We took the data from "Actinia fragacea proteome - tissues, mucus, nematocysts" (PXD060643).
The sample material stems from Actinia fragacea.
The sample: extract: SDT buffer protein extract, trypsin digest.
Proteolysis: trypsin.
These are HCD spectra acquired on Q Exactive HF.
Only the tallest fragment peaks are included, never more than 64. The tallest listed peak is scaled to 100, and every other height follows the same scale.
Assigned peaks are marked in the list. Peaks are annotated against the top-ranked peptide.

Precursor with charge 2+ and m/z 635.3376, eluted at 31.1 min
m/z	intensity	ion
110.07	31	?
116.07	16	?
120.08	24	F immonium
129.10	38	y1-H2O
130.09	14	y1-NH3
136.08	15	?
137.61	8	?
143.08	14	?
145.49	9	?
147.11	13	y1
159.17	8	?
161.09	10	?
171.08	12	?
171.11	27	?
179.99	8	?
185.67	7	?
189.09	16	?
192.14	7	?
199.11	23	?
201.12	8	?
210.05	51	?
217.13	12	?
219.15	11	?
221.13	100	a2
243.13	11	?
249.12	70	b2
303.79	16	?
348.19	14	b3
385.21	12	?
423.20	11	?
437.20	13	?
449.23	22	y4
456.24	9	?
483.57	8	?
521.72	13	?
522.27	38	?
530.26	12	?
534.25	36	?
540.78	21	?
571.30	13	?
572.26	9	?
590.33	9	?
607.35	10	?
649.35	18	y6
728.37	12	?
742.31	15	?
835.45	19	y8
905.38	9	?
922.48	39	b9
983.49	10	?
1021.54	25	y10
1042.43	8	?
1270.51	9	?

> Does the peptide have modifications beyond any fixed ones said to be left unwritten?
No modifications to list.

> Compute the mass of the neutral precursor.
M = (m/z − 1.00728) × 2 = 1268.661 Da.

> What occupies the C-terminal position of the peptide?
It is lysine (K).

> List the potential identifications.
TFVSSVTVTSNK (0.99)